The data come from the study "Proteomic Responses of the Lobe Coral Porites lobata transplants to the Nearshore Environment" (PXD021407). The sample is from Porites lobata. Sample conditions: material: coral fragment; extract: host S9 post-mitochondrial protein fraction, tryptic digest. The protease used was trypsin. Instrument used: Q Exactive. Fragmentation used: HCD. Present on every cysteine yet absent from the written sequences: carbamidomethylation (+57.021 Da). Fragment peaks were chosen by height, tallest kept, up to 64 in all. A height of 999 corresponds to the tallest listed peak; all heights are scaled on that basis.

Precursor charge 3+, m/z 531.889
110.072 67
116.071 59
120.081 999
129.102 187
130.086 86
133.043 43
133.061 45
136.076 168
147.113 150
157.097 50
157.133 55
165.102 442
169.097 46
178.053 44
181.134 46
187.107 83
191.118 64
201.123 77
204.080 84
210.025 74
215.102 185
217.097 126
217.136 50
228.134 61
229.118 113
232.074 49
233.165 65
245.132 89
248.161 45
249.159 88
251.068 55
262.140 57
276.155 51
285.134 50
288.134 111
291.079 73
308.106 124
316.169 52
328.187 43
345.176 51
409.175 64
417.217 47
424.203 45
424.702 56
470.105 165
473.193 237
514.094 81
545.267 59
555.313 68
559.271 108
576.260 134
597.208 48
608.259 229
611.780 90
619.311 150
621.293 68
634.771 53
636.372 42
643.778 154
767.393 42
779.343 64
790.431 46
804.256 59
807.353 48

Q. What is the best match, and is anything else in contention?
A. FCAPSDHCPIM[Oxidation]DK
Estimated confidence: almost certain, 99%
Competing matches: none close

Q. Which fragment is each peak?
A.
| m/z | ion |
|---|---|
| 110.072 | immonium H |
| 120.081 | immonium F |
| 129.102 | y1-18 |
| 130.086 | y1-17 |
| 133.043 | immonium C(cam) |
| 147.113 | y1 |
| 262.140 | y2 |
| 308.106 | b2 |
| 345.176 | y3-64 |
| 409.175 | y3 |
| 555.313 | y5-64 |
| 576.260 | y10-64(2+) |
| 597.208 | PSDHC internal |
| 608.259 | y10(2+) |
| 611.780 | y11-64(2+) |
| 619.311 | y5 |
| 634.771 | y11-18(2+) |
| 643.778 | y11(2+) |
| 779.343 | y6 |